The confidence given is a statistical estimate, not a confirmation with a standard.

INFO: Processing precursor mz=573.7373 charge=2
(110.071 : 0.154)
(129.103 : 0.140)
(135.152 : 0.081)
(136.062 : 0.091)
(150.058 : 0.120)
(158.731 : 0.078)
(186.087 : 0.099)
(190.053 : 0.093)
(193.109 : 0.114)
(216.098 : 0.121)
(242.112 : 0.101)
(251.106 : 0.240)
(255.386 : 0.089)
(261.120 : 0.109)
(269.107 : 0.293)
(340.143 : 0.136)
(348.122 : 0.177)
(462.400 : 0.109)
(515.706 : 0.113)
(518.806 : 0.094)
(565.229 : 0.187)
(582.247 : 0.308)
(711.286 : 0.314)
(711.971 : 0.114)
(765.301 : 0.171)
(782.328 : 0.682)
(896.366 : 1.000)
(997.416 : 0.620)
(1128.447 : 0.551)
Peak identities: y(1) (150.058); y(2) (251.106); y(5) (565.229); b(2) (269.107); b(3) (340.143); b(5) (582.247); b(6) (711.286); b(7) (782.328); b(8) (896.366); b(9) (997.416); y(3)-NH3 (348.122); b(7)-NH3 (765.301); internal AN (186.087); internal NT (216.098); immonium H (110.071)
Best candidate: HMANQEANTM (prob. 0.99)
Mods: none
Precursor error: +0.6 ppm
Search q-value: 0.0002
Protein: G-protein coupled receptor-associated sorting protein 1 (GPRASP1, Q5JY77)
Protein positions: 227-236
Taxon: Homo sapiens
Measured neutral mass: 1145.460 Da
Residues whose order the peaks leave open: H1-M2, N4-Q5

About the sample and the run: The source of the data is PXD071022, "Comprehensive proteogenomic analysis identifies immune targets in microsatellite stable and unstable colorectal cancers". This one is from Homo sapiens. Sample conditions: material: primary tumor tissue (colon); clinical group: colorectal adenocarcinoma; extract: HLA class I peptides (W6/32 immunoprecipitation). Digestion: none; peptides measured without protease treatment. Acquisition instrument: Orbitrap Ascend.